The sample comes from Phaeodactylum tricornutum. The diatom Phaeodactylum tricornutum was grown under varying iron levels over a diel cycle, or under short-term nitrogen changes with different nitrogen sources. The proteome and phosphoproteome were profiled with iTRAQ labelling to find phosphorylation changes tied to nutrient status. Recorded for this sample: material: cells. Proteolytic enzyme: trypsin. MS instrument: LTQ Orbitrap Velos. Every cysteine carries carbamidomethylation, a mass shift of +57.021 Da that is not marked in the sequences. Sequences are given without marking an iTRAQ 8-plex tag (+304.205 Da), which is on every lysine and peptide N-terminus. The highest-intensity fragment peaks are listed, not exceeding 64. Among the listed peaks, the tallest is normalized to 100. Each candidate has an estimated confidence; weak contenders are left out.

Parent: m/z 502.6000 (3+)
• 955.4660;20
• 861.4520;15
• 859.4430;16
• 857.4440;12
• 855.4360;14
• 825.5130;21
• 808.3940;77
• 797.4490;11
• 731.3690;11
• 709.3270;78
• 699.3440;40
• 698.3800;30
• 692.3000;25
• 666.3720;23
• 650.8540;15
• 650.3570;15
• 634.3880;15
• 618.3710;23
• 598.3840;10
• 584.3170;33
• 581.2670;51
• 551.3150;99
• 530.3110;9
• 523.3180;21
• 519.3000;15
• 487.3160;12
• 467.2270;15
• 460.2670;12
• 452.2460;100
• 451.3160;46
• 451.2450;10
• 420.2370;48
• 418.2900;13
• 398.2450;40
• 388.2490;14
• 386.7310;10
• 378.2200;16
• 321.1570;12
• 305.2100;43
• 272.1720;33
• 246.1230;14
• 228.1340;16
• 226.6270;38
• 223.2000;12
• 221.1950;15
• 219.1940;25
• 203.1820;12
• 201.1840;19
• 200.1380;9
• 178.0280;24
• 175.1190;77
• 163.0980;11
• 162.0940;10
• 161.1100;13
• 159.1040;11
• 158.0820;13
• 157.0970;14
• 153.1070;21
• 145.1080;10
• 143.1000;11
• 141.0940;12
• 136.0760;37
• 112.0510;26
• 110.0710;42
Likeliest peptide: M[+15.9949]VFVQNYER (0.90)
Formula: C60[13C]7H104N17[15N]O19S
Calculated mass: 1504.7651 Da
Cleavages seen: 7 of 8
Protein match: Uncharacterized protein (PTTT1_LOCUS30580, A0A8J9X5B4)
Protein positions: 117-125
Protein's organism: Phaeodactylum tricornutum
Peak assignments: 136.0760 = immonium Y, 175.1190 = y1, 305.2100 = whole tag, 452.2460 = b1, 467.2270 = y3, 487.3160 = b2-CH4SO, 523.3180 = a2, 551.3150 = b2, 581.2670 = y4, 634.3880 = b3-CH4SO, 692.3000 = y5-NH3, 698.3800 = b3, 709.3270 = y5, 797.4490 = b4, 808.3940 = y6, 955.4660 = y7